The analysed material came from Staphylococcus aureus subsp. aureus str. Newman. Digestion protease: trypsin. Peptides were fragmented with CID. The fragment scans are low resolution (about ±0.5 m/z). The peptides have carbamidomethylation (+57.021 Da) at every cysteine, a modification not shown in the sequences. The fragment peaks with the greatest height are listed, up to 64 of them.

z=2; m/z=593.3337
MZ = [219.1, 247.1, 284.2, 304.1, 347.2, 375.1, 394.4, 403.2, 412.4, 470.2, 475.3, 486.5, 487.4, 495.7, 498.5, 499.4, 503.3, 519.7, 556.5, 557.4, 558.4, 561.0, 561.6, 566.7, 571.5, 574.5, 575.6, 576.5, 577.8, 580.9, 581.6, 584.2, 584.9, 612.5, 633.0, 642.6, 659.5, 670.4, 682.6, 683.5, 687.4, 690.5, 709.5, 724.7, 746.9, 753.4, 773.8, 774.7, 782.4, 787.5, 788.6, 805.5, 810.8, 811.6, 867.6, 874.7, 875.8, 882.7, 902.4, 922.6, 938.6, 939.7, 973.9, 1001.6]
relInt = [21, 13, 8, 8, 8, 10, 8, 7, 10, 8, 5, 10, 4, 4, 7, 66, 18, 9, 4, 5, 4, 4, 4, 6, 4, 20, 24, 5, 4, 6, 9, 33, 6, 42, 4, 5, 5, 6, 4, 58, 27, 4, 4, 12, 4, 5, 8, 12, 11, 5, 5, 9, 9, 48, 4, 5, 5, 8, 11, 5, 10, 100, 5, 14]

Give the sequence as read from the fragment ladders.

The precursor has m/z 593.3337 and charge 2+, which gives a neutral mass of 1184.653 Da.

y ions in order from the C-terminus, measured from water plus a proton (19.018):
y2 284.2: +265.2 = a gap consistent with H + K/Q
y3 412.4: +128.2 = K/Q
y4 499.4: +87.0 = S
y5 612.5: +113.1 = L/I
y6 683.5: +71.0 = A
y7 811.6: +128.1 = K/Q
y8 882.7: +71.1 = A
y9 939.7: +57.0 = G
What is left from the last y ion to MH+: 246.0 = a gap consistent with D + M, or F + V, or M(+15.99) + V

b ions in order from the N-terminus, measured from a proton (1.007):
b2 247.1: +246.1 = a gap consistent with D + M, or F + V, or M(+15.99) + V
b3 304.1: +57.0 = G
b4 375.1: +71.0 = A
b5 503.3: +128.2 = K/Q
b6 574.5: +71.2 = A
b7 687.4: +112.9 = L/I
b8 774.7: +87.3 = S
b9 902.4: +127.7 = K/Q
b10 1001.6: +99.2 = V
Last b ion to whole peptide (MH+, less water): 166.0 = residues left unassigned

These steps get as far as {246.1}GA(K/Q)ALS(K/Q)V{166.0}, leaving the gaps open. I and L are not distinguished.

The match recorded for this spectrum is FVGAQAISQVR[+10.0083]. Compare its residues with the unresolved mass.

The gap of 246.1 is FV, calculated 246.137.
The gap of 166.0 is R[+10.0083], calculated 166.109.
The peptide's calculated mass is 1184.654 Da.

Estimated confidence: confident
Matched peaks:
219.1 → a2
247.1 → b2
284.2 → y2
304.1 → b3
347.2 → a4
375.1 → b4
394.4 → y3-H2O
412.4 → y3
475.3 → a5
499.4 → y4
503.3 → b5
519.7 → y10(2+)
556.5 → b6-H2O
557.4 → b6-NH3
574.5 → b6
584.2 → parent-H2O(2+)
612.5 → y5
659.5 → a7
670.4 → b7-NH3
683.5 → y6
687.4 → b7
774.7 → b8
811.6 → y7
882.7 → y8
902.4 → b9
922.6 → y9-NH3
939.7 → y9
1001.6 → b10